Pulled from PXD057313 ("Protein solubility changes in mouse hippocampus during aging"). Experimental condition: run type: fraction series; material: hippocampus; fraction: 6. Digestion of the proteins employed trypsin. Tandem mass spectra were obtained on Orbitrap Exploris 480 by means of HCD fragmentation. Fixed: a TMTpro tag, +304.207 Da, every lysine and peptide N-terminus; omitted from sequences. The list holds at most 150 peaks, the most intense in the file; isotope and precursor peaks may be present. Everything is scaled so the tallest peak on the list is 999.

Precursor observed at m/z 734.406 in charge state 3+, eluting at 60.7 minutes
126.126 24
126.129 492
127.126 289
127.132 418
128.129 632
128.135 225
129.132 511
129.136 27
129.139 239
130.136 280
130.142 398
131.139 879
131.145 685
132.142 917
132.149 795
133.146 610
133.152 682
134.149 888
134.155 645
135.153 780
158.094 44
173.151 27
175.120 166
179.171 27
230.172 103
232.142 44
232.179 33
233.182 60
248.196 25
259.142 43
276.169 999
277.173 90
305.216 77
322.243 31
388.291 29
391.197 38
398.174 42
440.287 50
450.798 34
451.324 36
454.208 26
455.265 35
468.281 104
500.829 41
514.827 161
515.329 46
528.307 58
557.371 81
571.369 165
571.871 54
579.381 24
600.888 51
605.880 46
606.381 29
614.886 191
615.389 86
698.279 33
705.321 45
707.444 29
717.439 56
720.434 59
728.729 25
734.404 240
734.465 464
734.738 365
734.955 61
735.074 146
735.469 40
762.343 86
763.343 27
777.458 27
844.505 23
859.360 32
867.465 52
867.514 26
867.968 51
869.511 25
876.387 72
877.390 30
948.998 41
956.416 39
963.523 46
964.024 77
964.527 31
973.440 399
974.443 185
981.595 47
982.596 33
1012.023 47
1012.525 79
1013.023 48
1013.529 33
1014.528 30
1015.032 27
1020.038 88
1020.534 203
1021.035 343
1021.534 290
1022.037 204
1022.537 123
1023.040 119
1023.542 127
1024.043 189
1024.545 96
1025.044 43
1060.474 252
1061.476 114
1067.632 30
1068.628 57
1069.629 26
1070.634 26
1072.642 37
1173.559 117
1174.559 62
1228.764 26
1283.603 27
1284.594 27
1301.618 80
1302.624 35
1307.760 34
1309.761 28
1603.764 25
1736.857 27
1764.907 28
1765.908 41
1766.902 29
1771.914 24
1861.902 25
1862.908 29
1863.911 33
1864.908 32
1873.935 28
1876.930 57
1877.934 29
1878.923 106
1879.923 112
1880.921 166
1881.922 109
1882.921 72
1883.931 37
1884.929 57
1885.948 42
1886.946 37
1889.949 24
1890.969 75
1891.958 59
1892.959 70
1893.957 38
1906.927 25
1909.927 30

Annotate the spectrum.
175.120 = y1, 276.169 = y2, 391.197 = y3, 705.321 = y6, 762.343 = y7, 876.387 = y8, 973.440 = y9, 1060.474 = y10, 1173.559 = y11, 1301.618 = y12, 867.465 = y13(2+), 468.281 = b1, 450.798 = b2(2+), 514.827 = b3(2+), 571.369 = b4(2+), 1228.764 = b5, 614.886 = b5(2+), 720.434 = b7(2+), 777.458 = b9(2+), 963.523 = b12(2+), 158.094 = y1-17, 259.142 = y2-17, 859.360 = y8-17, 956.416 = y9-17, 1283.603 = y12-18, 1284.594 = y12-17, 605.880 = b5-18(2+), 440.287 = a1, 728.729 = precursor-17(3+), 734.404 = precursor(3+), 454.208 = internal-PNGGQ, 305.216 = whole tag, 126.126 = tag reporter, 126.129 = tag reporter, 127.126 = tag reporter, 127.132 = tag reporter, 128.129 = tag reporter, 128.135 = tag reporter, 129.132 = tag reporter, 129.136 = tag reporter, 129.139 = tag reporter, 130.136 = tag reporter, 130.142 = tag reporter, 131.139 = tag reporter, 131.145 = tag reporter, 132.142 = tag reporter, 132.149 = tag reporter, 133.146 = tag reporter, 133.152 = tag reporter, 134.149 = tag reporter, 134.155 = tag reporter, 135.153 = tag reporter, 277.173 = y2 M+1, 515.329 = b3(2+) M+1, 571.871 = b4(2+) M+1, 606.381 = b5-18(2+) M+1, 615.389 = b5(2+) M+1, 734.738 = precursor(3+) M+1, 735.074 = precursor(3+) M+2, 763.343 = y7 M+1, 867.968 = y13(2+) M+1, 877.390 = y8 M+1, 964.024 = b12(2+) M+1, 964.527 = b12(2+) M+2, 974.443 = y9 M+1, 1061.476 = y10 M+1, 1174.559 = y11 M+1, 1302.624 = y12 M+1

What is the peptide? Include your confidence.
YKQLSPNGGQEDTR (0.99)

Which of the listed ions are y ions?
y1, y2, y3, y6, y7, y8, y9, y10, y11, y12 and y13.

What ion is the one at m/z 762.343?
The m/z 762.343 peak is y7, meaning the last 7 residues (GGQEDTR), charge 1+.

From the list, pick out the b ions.
b1, b2, b3, b4, b5, b7, b9 and b12.

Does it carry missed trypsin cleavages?
Total missed: 1 (after K2).